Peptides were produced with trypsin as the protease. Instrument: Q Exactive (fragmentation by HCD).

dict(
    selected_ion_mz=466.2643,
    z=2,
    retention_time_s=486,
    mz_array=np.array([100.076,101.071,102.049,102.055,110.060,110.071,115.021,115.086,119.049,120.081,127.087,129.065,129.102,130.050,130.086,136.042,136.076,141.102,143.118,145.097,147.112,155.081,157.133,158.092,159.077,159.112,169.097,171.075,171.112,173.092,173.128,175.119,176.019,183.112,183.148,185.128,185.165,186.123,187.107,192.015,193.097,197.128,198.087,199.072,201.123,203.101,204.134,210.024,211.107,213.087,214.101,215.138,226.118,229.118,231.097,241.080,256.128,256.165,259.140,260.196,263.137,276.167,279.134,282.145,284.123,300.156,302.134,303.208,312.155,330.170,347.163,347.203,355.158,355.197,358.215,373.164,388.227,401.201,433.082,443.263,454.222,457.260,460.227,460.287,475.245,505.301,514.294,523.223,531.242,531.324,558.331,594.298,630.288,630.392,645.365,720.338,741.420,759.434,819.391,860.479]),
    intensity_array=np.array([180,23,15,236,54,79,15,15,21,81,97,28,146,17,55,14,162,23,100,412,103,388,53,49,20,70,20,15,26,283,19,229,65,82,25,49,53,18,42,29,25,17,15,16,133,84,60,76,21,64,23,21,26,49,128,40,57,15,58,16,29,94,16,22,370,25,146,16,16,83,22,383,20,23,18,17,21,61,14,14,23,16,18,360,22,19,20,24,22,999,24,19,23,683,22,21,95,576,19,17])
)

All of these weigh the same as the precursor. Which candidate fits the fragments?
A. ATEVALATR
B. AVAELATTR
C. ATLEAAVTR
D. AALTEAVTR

Answer: A
In terms of matched b and y ions, the counts are 11 for A, 4 for B, 5 for C and 4 for D.

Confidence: 0.99
Annotation: 531.324 [y5], 630.392 [y6], 759.434 [y7], 145.097 [a2], 155.081 [b2-H2O], 347.203 [y3], 284.123 [b3-H2O], 460.287 [y4], 173.092 [b2], 102.055 [immonium E], 175.119 [y1], 302.134 [b3], 201.123 [int(EV-CO)], 231.097 [int(TE)], 143.118 [int(VA-CO)], 741.420 [y7-H2O], 276.167 [y2], 203.101 [int(TE-CO)], 213.087 [int(TE-H2O)], 401.201 [b4], 259.140 [y2-NH3], 157.133 [int(AL-CO)], 229.118 [int(EV)], 185.128 [int(AL)], 158.092 [y1-NH3], 171.112 [int(VA)], 300.156 [int(EVA)], 282.145 [int(EVA-H2O)], 211.107 [int(EV-H2O)], 514.294 [y5-NH3], 860.479 [y8], 457.260 [parent-H2O++], 256.165 [int(ALA)], 443.263 [y4-NH3]